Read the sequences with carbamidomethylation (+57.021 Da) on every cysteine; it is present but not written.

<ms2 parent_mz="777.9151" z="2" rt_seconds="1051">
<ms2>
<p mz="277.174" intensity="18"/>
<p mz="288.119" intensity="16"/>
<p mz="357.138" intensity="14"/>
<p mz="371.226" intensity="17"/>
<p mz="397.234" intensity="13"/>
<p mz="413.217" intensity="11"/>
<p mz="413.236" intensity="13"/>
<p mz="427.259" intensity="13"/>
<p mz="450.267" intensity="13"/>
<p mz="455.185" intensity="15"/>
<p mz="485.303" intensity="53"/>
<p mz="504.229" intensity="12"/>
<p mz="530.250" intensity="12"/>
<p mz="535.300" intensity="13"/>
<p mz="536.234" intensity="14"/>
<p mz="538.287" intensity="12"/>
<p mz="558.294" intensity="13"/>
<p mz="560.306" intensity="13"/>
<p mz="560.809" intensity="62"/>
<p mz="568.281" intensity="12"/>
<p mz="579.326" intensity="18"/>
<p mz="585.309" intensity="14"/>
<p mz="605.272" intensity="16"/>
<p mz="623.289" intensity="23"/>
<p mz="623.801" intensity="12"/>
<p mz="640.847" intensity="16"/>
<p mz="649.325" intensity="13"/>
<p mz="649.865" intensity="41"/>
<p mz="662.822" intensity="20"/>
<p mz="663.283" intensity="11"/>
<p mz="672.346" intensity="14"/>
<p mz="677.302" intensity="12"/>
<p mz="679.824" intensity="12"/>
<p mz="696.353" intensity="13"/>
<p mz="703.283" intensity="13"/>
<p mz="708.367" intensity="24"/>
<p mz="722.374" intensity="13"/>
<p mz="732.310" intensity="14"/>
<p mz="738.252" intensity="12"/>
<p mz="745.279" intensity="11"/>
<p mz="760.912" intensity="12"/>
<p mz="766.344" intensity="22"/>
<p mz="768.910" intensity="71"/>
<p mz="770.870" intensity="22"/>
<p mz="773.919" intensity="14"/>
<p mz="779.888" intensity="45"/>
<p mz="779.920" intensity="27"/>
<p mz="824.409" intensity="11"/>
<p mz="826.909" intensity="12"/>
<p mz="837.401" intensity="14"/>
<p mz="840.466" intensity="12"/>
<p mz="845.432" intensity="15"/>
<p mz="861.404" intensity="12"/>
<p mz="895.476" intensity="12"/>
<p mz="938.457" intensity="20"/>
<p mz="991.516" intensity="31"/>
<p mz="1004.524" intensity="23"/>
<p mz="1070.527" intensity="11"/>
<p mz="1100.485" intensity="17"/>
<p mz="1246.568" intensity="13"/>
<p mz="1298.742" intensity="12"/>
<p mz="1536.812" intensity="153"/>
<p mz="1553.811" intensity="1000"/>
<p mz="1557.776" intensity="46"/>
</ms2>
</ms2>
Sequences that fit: {"EQQSLHSFLPQIK": 0.60}
Precursor neutral mass: 1553.816 Da
Peaks accounted for:
768.910,precursor-H2O++
485.303,y4
371.226,y3-NH3
640.847,y11-NH3++
455.185,b4-H2O
696.353,b12-NH3++
568.281,b5-H2O
1070.527,b9

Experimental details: The sample originates from Saccharomyces cerevisiae. The sample: strain: BY4741; material: isolated vacuoles; genotype: vps35 deletion; time: stationary phase. The proteins underwent trypsin digestion. Mass spectrometer: timsTOF Pro.